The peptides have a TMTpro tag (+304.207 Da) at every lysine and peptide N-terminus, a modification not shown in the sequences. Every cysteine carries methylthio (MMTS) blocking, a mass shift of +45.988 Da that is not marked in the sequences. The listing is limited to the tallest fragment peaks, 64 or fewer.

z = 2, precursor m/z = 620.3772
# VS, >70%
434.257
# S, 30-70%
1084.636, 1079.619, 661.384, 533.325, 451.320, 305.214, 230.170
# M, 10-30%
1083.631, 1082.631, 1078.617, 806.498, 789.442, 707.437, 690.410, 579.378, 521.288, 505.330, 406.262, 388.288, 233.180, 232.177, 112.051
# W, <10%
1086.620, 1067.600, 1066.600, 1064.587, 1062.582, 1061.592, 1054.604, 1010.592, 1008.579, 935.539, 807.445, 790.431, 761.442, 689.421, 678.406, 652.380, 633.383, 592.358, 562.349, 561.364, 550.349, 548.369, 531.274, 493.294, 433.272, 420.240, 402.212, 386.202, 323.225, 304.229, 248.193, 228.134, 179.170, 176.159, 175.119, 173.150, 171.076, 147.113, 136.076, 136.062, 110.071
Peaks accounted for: int VGA = 228.13, cleaved tag = 305.21, a1+ = 406.26, b1+ = 434.26, y1+ = 451.32, a2+ = 505.33, b2+ = 533.33, y3-H2O+ = 561.36, a3+ = 562.35, y3+ = 579.38, y4-NH3+ = 633.38, b4+ = 661.38, y5-NH3+ = 690.41, y5+ = 707.44, a6+ = 761.44, b6+ = 789.44, y6+ = 806.50
Likeliest peptide: EVGAAGK (80%)

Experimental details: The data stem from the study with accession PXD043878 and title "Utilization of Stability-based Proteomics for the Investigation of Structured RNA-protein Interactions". In terms of species, the sample is from Homo sapiens. The sample: strain: LNCaP; material: nuclear lysate. Enzymatic digestion was performed using trypsin. Tandem mass spectra were obtained on Orbitrap Exploris 480 by means of HCD fragmentation.